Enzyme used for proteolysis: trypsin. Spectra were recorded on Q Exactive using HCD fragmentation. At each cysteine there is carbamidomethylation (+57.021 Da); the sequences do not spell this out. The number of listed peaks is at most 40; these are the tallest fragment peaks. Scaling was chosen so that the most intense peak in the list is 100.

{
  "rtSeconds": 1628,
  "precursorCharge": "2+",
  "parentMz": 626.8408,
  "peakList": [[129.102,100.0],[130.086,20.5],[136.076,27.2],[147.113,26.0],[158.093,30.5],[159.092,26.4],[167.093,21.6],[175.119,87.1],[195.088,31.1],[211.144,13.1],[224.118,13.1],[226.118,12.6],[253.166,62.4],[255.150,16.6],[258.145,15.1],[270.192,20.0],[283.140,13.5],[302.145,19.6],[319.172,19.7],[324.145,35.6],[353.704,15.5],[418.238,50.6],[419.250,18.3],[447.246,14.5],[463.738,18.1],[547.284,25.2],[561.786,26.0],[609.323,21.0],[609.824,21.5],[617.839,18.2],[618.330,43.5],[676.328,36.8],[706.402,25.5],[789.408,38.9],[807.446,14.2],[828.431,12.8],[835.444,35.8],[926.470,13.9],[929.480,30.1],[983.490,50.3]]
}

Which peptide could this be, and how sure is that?
1) LRGHLEEVGSR (prob. 0.99)

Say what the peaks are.
158.093 → y1-NH3
167.093 → internal GH-CO
175.119 → y1
195.088 → internal GH
253.166 → b2-NH3
270.192 → b2
302.145 → y3-NH3
319.172 → y3
353.704 → b6²⁺
418.238 → y4
447.246 → b4-NH3
463.738 → y8²⁺
547.284 → y5
561.786 → y10-NH3²⁺
617.839 → precursor-H2O²⁺
618.330 → precursor-NH3²⁺
676.328 → y6
706.402 → b6
789.408 → y7
807.446 → a7
835.444 → b7
926.470 → y8
983.490 → y9

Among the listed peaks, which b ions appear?
b2, b6 and b7.

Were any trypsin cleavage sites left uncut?
1 (after R2).

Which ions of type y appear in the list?
y1, y3, y4, y5, y6, y7, y8 and y9.